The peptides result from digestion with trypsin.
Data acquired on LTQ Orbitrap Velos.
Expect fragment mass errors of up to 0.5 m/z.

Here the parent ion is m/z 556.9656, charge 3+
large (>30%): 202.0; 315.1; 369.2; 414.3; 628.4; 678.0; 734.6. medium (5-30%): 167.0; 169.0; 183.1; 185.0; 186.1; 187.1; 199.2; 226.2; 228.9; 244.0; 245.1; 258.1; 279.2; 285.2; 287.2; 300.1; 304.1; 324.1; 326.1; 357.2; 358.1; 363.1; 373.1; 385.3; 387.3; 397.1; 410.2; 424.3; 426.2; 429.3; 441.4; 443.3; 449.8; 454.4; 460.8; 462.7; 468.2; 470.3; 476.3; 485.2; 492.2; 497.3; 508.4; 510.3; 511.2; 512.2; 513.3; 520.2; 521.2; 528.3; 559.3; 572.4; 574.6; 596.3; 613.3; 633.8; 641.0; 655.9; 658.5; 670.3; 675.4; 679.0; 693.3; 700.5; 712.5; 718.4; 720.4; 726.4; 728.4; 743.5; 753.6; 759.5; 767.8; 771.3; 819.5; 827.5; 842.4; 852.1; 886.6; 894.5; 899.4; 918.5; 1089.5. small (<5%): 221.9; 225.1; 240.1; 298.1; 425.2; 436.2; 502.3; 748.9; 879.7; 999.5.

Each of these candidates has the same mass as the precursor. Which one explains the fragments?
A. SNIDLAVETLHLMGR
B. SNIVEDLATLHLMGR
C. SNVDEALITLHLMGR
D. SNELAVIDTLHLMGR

SNIVEDLATLHLMGR, candidate B. Matches among the b and y ions: 12 for A, 15 for B, 10 for C and 11 for D.

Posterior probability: 0.99
Peak assignments:
| m/z | ion |
|---|---|
| 202.0 | b2+ |
| 678.0 | y12++ |
| 628.4 | y11++ |
| 315.1 | b3+ |
| 734.6 | y13++ |
| 414.3 | b4+ or y7++ |
| 497.3 | y9-H2O++ |
| 397.1 | b4-NH3+ |
| 476.3 | y4+ |
| 287.2 | a3+ |
| 613.3 | y5+ |
| 827.5 | y7+ |
| 185.0 | b2-NH3+ |
| 596.3 | y5-NH3+ |
| 771.3 | b7+ |
| 449.8 | y8++ |
| 363.1 | y3+ |
| 842.4 | b8+ |
| 726.4 | y6+ |